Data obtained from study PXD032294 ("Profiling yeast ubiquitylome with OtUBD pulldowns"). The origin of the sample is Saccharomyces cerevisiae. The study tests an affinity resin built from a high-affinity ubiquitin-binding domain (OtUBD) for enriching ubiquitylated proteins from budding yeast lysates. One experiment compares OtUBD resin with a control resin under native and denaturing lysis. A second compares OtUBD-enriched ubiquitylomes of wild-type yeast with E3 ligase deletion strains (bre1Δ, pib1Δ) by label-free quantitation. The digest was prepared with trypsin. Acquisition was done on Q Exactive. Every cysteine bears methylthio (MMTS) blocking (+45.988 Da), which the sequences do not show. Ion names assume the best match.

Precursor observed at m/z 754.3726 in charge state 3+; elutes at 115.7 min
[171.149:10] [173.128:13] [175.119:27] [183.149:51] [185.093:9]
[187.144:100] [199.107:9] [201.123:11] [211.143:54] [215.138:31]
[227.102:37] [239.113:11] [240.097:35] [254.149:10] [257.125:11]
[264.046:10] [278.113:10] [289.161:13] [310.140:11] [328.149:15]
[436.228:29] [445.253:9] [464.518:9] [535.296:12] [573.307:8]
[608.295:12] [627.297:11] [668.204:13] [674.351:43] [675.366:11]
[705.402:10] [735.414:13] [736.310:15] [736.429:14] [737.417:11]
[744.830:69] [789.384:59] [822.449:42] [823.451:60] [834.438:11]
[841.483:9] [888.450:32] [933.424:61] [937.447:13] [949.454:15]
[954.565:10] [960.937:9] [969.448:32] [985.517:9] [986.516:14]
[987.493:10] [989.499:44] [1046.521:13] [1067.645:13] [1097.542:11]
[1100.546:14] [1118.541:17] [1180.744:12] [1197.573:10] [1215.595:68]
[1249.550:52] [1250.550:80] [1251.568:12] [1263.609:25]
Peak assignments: y1 at 175.119; internal PET-H2O at 310.140; internal PET at 328.149; y4 at 445.253; y5 at 573.307; y11^2 at 608.295; y6 at 674.351; y7 at 789.384; y8 at 888.450; b8 at 933.424; b17^2 at 937.447; y9 at 989.499; b9 at 1046.521; y10-H2O at 1100.546; y10 at 1118.541; y11-H2O at 1197.573; y11 at 1215.595
Candidate: NGKEFELDIPETVDTQGNVR
Est. probability: 99%
Formula: C96H153N27O36; Theoretical neutral mass: 2260.0972 Da; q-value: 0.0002; From protein: Histone-lysine N-methyltransferase SET5 (SET5, P38890)